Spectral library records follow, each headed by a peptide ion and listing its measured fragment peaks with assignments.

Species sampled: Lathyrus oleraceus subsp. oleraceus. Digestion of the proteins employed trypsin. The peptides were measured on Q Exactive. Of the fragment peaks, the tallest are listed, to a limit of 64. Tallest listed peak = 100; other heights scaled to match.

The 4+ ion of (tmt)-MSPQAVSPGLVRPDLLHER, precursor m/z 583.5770
110.07 30 immonium H
112.09 5 immonium R-NH3
115.09 8
120.08 6
143.12 6 int(AV-CO)
155.08 13 int(PG)
157.10 8 int(SP-CO)
171.11 5 int(AV)
175.12 32 y(1)
185.09 4 int(SP)
187.11 4 int(VS)
226.12 15 int(PQ)
230.17 28 intact tag
239.15 6
242.11 9 int(SPG)
248.18 6
253.25 22
255.26 28
259.27 17
267.11 5 int(HE)
268.17 13 int(PGL)
304.16 6 y(2)
327.20 5
333.22 9 a(1)
340.16 4
361.21 27 b(1)
372.70 4
376.27 6
420.25 11 a(2)
424.19 7 y(3)-NH3
430.23 15 b(2)-H2O
441.22 4 y(3)
448.24 100 b(2)
506.31 4
517.30 17 a(3)
523.34 4 int(PGLVR)
562.32 43
638.36 4
645.36 18 a(4)
667.39 33 y(5)
673.35 81 b(4)
692.89 5 y(12)-NH3 2+
699.37 4
716.40 21 a(5)
727.37 6 b(5)-NH3
735.41 10
736.41 7 y(13)-NH3 2+
744.39 30 b(5)
744.92 19 y(13) 2+
745.41 11
794.45 7 y(14) 2+
822.45 14
879.47 30 y(7)
933.59 5
961.58 9
1018.54 5 y(8)-NH3
1020.62 4
1117.60 4 y(9)-NH3
1165.74 5
1199.69 4
1247.72 5 y(10)
1304.74 47 y(11)
1401.80 53 y(12)
1658.94 11 y(15)
Estimated probability: 99%